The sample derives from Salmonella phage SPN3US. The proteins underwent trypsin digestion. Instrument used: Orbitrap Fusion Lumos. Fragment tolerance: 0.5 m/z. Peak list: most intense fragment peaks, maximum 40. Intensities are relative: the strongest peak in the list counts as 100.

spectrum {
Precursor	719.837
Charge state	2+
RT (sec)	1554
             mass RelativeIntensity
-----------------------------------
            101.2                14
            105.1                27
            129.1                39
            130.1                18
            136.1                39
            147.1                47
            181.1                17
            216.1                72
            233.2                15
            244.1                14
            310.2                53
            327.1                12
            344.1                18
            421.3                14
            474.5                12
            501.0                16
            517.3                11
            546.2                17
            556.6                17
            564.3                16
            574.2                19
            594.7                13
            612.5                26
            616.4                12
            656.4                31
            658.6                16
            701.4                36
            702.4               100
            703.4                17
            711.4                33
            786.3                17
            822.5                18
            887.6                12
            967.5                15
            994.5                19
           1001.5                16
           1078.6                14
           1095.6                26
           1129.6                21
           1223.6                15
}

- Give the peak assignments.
  147.1 -> y1, 310.2 -> y2, 822.5 -> y6, 994.5 -> y8, 1095.6 -> y9, 1223.6 -> y10, 612.5 -> y10++, 216.1 -> b2, 344.1 -> b3, 887.6 -> b8, 1001.5 -> b9, 1129.6 -> b10, 129.1 -> y1-H2O, 421.3 -> y3-NH3, 1078.6 -> y9-NH3, 327.1 -> b3-NH3, 136.1 -> imm. Y

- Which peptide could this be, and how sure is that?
  SQQTGDRNNQYK [0.99]

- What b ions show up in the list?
  b2, b3, b8, b9 and b10.